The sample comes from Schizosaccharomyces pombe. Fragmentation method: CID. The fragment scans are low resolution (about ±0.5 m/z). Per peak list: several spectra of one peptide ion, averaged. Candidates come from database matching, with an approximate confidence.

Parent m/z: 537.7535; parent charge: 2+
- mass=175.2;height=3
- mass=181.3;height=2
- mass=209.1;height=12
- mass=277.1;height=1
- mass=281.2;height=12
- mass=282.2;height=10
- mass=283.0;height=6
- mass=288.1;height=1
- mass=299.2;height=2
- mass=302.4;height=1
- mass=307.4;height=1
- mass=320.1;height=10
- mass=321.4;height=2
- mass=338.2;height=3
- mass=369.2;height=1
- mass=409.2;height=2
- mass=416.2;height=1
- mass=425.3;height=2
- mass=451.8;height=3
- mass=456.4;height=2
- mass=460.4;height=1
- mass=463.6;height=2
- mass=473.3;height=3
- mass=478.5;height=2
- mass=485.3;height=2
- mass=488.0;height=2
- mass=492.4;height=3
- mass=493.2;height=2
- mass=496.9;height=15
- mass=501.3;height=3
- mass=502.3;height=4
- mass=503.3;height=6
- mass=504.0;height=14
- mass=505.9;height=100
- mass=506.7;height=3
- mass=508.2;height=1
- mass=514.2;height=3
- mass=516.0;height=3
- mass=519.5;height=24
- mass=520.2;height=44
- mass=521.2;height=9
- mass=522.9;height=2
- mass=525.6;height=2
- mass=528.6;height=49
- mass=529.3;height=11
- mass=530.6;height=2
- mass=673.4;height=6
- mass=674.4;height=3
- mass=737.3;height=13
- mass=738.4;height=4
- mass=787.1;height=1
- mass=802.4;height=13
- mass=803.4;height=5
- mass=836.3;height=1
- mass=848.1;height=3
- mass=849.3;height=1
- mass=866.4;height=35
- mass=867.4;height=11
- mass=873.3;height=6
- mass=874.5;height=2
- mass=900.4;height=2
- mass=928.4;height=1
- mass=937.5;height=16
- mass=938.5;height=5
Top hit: HAESM[Oxidation]SQIR
Confidence: 0.99
Modifications: oxidation on M5; Explained intensity: 32%; Cleavages seen: 5 of 8; Protein: Ribosomal RNA-processing protein 14-N (rrp14n, O14279); Protein positions: 89-97
Explained peaks: parent-H2O^2 = 528.6, y7 = 866.4, y8 = 937.5, y6 = 737.3, b2 = 209.1, y7+i = 867.4, b3-H2O = 320.1, y4 = 503.3, y8+i = 938.5, y6+i = 738.4, y1 = 175.2, b3 = 338.2, b8 = 900.4